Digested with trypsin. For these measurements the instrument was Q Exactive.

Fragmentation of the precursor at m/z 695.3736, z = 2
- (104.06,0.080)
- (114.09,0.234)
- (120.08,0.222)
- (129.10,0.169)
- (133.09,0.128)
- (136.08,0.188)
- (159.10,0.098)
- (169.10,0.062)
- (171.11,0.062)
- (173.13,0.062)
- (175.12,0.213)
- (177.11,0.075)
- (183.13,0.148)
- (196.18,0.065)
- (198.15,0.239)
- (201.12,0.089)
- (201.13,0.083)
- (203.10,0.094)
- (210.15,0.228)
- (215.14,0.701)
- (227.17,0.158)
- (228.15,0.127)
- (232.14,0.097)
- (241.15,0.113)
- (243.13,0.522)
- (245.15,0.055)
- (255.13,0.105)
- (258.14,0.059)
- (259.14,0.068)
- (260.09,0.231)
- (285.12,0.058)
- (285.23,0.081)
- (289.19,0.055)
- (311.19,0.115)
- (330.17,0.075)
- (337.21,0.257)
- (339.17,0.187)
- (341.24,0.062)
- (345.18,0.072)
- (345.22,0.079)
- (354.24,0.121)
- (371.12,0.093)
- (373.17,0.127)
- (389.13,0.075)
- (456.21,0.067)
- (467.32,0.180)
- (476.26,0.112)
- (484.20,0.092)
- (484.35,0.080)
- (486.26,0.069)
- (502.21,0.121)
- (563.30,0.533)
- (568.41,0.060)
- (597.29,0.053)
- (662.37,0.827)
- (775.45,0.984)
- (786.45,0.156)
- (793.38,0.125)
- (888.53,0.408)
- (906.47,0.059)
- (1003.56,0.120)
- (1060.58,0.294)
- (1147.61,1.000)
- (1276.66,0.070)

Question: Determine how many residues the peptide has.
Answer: It contains 13 residues.

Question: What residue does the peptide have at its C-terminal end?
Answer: Arginine, symbol R.

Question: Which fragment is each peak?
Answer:
- 171.11: LG internal
- 175.12: y_1
- 215.14: a_2
- 227.17: II internal
- 232.14: y_2
- 243.13: b_2
- 260.09: SGD internal
- 330.17: b_3
- 345.22: y_3
- 373.17: SGDI internal
- 389.13: ESGD internal
- 476.26: y_4
- 484.20: b_5-H2O
- 502.21: b_5
- 563.30: y_5
- 597.29: b_6-H2O
- 662.37: y_6
- 775.45: y_7
- 888.53: y_8
- 1003.56: y_9
- 1060.58: y_10
- 1147.61: y_11
- 1276.66: y_12

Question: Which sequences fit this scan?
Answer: LESGDIIVSMLGR [confident]

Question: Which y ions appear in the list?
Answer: y1, y2, y3, y4, y5, y6, y7, y8, y9, y10, y11 and y12.

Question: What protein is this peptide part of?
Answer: C2H2-type domain-containing protein (LOC112277410, A0A2K1IE74, Physcomitrium patens), residues 405 to 417.

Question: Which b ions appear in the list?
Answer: b2, b3 and b5.

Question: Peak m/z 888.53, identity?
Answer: The peak at m/z 888.53 is the ion y_8, which here means the last 8 residues (IIVSMLGR), charge 1+.